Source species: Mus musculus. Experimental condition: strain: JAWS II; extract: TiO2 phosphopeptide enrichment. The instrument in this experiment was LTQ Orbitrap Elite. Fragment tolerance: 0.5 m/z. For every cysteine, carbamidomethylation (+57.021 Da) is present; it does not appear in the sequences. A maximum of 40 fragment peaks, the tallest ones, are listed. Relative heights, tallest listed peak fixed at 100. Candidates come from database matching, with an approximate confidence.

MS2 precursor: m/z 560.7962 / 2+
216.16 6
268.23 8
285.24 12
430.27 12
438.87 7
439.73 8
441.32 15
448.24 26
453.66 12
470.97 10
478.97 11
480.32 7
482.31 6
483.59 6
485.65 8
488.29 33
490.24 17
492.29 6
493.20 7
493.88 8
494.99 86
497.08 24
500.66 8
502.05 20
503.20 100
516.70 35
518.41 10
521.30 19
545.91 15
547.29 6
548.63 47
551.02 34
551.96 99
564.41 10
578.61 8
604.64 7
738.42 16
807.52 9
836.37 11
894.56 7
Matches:
* KRPLSPQS[+79.9663]K - 0.90
* KRPLS[+79.9663]PQSK - 0.05
Localization is not certain.
Modifications: phosphorylation on S8
Precursor error: -2.1 ppm
Matched intensity: 30%
Observed mass: 1119.578 Da
Peak annotations (best match):
y(2)-H3PO4	216.16
b(2)-NH3	268.23
b(2)	285.24
b(8)-H3PO4²⁺	438.87
y(4)-H3PO4	441.32
y(8)²⁺	497.08
y(4)-H2O	521.30
precursor-H2O²⁺	551.96
b(5)-H2O	564.41
y(7)-H3PO4	738.42
b(7)	807.52
y(7)	836.37
y(8)-H3PO4	894.56